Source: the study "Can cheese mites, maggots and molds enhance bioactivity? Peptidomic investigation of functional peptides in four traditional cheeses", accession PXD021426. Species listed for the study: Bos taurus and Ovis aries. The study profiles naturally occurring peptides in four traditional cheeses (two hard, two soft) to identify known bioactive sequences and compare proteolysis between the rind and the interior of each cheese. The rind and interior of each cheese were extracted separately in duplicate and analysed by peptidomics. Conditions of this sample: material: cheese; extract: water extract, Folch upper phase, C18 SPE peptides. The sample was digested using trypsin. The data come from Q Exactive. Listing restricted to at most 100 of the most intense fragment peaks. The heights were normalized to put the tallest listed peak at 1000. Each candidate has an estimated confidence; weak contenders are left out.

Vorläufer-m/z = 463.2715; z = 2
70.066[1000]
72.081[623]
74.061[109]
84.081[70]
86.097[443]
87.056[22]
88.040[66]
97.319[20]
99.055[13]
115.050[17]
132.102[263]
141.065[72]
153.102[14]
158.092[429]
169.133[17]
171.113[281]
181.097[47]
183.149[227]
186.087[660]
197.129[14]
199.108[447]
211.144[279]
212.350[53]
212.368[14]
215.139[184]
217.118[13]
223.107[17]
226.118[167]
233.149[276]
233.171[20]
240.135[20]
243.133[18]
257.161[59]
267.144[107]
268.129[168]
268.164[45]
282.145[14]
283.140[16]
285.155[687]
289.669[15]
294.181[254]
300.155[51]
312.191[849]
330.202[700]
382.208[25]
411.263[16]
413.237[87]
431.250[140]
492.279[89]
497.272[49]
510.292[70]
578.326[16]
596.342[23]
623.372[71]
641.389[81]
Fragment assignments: y1 +L at 132.102, y2 +T at 233.149, y3 +P at 330.202, y4 +T at 431.250, y6 +PI at 641.389, b2 +NA at 186.087, b3 +V at 285.155, b4 +P at 382.208, b6 +IT at 596.342, y2-H2O at 215.139, y3-H2O at 312.191, y4-H2O at 413.237, y6-H2O at 623.372, b3-H2O at 267.144, b3-NH3 at 268.129, b6-H2O at 578.326, a1 at 87.056, a2 at 158.092, a3 at 257.161, internal-VP-CO at 169.133, internal-AV at 171.113, internal-TP-H2O at 181.097, internal-PI-CO at 183.149, internal-VP at 197.129, internal-TP at 199.108, internal-PI at 211.144, internal-AVP at 268.164, internal-TPT-H2O at 282.145, internal-TPT at 300.155, internal-VPIT at 411.263, internal-PITPT at 510.292, immonium P at 70.066, immonium V at 72.081, immonium T at 74.061, immonium L/I at 86.097
Matches: {"NAVPITPTL": 0.99}
Modifications: none
Theoretical neutral mass: 924.5280 Da
Explained intensity: 89%
From protein: Alpha-S2-casein (CSN1S2, P02663)
Taxon: Bos taurus
Measured neutral mass: 924.528 Da
Specificity: one end was not made by the enzyme
Residues whose order the peaks leave open: N1-A2